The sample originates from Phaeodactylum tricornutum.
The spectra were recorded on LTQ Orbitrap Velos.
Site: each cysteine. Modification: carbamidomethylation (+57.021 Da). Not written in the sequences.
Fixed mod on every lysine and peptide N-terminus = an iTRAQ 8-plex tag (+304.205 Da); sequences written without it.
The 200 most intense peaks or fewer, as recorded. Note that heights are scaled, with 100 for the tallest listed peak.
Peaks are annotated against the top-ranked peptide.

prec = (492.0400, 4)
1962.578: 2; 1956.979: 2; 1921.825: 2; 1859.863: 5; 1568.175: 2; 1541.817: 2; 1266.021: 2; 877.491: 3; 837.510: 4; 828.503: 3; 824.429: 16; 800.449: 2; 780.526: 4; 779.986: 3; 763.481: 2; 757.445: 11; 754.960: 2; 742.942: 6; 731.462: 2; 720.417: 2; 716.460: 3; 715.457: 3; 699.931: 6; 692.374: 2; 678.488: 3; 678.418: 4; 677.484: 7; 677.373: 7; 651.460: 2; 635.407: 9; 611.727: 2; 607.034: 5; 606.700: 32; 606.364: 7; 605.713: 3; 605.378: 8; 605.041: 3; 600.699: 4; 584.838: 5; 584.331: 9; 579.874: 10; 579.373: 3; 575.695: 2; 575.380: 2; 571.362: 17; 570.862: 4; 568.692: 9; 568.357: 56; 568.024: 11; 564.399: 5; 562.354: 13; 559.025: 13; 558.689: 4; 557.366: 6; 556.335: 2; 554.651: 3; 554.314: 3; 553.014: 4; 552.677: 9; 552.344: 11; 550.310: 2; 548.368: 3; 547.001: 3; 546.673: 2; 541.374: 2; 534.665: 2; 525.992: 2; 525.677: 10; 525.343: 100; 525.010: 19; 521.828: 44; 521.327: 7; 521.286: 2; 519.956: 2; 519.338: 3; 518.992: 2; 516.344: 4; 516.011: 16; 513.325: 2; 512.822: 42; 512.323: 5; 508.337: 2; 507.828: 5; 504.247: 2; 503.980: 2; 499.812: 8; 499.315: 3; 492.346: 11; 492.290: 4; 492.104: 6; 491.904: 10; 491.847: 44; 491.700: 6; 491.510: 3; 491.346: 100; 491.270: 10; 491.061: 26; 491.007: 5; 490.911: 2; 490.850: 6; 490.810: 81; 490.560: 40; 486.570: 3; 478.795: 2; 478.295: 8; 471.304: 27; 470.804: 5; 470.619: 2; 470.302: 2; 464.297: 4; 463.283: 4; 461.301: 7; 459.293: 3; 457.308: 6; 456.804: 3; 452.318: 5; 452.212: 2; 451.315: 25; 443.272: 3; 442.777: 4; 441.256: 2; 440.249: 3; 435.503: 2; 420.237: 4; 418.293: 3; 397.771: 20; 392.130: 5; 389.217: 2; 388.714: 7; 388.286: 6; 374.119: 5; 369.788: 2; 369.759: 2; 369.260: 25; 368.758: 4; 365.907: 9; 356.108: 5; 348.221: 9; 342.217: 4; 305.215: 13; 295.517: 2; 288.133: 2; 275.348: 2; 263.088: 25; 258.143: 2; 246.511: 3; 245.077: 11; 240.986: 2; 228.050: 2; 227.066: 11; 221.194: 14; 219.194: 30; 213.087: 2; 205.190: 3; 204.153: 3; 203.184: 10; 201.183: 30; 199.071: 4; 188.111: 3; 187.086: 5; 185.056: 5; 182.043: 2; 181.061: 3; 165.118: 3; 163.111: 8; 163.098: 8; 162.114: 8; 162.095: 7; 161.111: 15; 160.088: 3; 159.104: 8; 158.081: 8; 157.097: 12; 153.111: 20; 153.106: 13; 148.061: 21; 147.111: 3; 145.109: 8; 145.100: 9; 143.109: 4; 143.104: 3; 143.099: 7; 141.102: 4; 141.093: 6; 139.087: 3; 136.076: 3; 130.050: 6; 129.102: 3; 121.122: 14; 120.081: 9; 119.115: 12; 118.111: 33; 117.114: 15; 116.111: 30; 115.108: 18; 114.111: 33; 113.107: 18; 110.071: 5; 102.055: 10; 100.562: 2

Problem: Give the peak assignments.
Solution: y1 +E (148.061), y2 +D (263.088), y3 +E (392.130), y4 +K (824.429), b1^2 +K (369.260), b2^2 +G (397.771), b3^2 +F (471.304), b4^2 +T (521.828), b5^2 +V (571.362), b6^3 +K (525.343), b7^3 +E (568.357), b8^3 +D (606.700), y1-18 (130.050), y2-18 (245.077), y3-18 (374.119), b4-18^2 (512.822), b5-18^2 (562.354), internal KED (677.373), E immonium (102.055), whole tag (305.215), reporter ion (113.107), reporter ion (114.111), reporter ion (115.108), reporter ion (116.111), reporter ion (117.114), reporter ion (118.111), reporter ion (119.115), reporter ion (121.122), b1^2 13C (369.759), b4-18^2 13C (513.325), b6^3 13C (525.677), b7^3 13C (568.692), b8^3 13C (607.034)

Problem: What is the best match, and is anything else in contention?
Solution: KGFTVKEDE [99%]

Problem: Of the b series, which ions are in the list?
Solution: b1, b2, b3, b4, b5, b6, b7 and b8.

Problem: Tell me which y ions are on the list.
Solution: y1, y2, y3 and y4.

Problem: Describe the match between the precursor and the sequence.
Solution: The error is -1.9 ppm, given a calculated m/z of 492.0409.

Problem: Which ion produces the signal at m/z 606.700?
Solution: The ion b8^3 accounts for m/z 606.700: the first 8 residues (KGFTVKED), charge 3+.